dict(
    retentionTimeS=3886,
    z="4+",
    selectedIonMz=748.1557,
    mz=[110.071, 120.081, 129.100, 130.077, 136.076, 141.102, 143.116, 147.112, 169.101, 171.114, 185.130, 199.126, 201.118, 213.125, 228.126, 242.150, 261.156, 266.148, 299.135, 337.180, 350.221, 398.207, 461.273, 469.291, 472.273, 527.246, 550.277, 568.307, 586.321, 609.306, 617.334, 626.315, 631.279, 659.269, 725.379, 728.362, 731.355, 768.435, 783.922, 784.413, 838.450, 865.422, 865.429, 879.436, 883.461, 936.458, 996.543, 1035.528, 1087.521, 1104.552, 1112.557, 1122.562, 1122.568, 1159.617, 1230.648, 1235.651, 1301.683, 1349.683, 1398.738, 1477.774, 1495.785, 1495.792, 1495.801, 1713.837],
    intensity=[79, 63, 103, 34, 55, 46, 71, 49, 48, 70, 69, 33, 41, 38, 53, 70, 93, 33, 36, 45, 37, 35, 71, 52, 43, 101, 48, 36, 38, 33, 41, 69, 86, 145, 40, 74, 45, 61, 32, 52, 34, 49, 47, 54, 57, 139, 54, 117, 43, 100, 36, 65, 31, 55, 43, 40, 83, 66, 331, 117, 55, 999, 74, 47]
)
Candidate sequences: {"LNSASIPSNVEVVIAPPAAYLDHAVSLNK": "99%"}
Elemental formula: C134H217N35O42
Calculated mass: 2988.5920 Da
Error: +0.6 ppm
Measured neutral mass: 2988.594 Da
Order not shown by the fragments: L1-I6, P7-E11, V12-I14, H23-V25, S26-L27
Peak identities: 110.07 = Imm-H, 136.08 = Imm-Y, 143.12 = int AV-CO, 147.11 = y1, 171.11 = int AV, 185.13 = int IA, 261.16 = y2, 266.15 = int APP, 299.14 = int PSN, 398.21 = int PSNV, 461.27 = y4, 527.25 = int PSNVE, 568.31 = b6-H2O, 586.32 = b6, 626.32 = int PSNVEV, 768.44 = y7, 783.92 = y15^2+, 883.46 = y8, 996.54 = y9, 1112.56 = b11, 1159.62 = y10, 1230.65 = y11, 1301.68 = y12, 1398.74 = y13, 1477.77 = b15-NH3, 1495.79 = y14

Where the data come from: Digestion was done with trypsin.